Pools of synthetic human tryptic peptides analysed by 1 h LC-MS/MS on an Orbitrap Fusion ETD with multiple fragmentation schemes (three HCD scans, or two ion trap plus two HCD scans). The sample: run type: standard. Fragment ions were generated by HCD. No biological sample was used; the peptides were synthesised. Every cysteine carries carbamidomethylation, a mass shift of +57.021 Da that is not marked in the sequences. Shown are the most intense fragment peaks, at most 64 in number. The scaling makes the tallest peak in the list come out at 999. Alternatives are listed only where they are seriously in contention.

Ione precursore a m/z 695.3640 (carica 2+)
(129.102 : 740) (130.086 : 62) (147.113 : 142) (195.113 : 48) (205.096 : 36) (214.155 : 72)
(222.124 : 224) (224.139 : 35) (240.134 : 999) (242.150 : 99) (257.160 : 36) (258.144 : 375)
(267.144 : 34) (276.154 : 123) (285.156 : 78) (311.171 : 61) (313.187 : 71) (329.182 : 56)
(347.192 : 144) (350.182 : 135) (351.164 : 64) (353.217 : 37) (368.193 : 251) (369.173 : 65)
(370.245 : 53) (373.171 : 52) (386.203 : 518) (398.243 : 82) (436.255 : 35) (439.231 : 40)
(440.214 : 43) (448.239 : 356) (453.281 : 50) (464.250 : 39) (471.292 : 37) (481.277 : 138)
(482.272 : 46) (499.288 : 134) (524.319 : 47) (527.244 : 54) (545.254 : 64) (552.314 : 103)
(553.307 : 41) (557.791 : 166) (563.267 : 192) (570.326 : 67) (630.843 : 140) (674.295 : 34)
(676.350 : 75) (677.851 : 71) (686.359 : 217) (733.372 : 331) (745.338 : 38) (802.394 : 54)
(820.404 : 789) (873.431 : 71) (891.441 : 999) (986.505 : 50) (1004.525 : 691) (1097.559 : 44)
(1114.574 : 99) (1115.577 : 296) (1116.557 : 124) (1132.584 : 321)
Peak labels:
y1-H2O: 129.102
y1-NH3: 130.086
y1: 147.113
internal-QL-CO: 214.155
b2-H2O: 240.134
internal-QL: 242.150
internal-KQ: 257.160
b2: 258.144
y2: 276.154
internal-QLA: 313.187
b6++: 329.182
y3: 347.192
b3-H2O: 368.193
b3-NH3: 369.173
internal-KQL: 370.245
internal-SGLD: 373.171
b3: 386.203
y4: 448.239
a4: 471.292
b4-H2O: 481.277
b4: 499.288
y5-H2O: 545.254
b5-H2O: 552.314
b11++: 557.791
y5: 563.267
b5: 570.326
y12++: 630.843
y6: 676.350
precursor-H2O++: 686.359
y7: 733.372
y8-H2O: 802.394
y8: 820.404
y9-H2O: 873.431
y9: 891.441
y10-H2O: 986.505
y10: 1004.525
b11: 1114.574
y11: 1132.584
Suggested sequence: EKQLASGLDTAEK (99%)
Molecular formula: C58H100N16O23 | Monoisotopic mass: 1388.7147 Da | Error: -0.9 ppm | Explained intensity: 83% | Backbone bonds with an ion: 12 of 12 | Precursor neutral mass: 1388.713 Da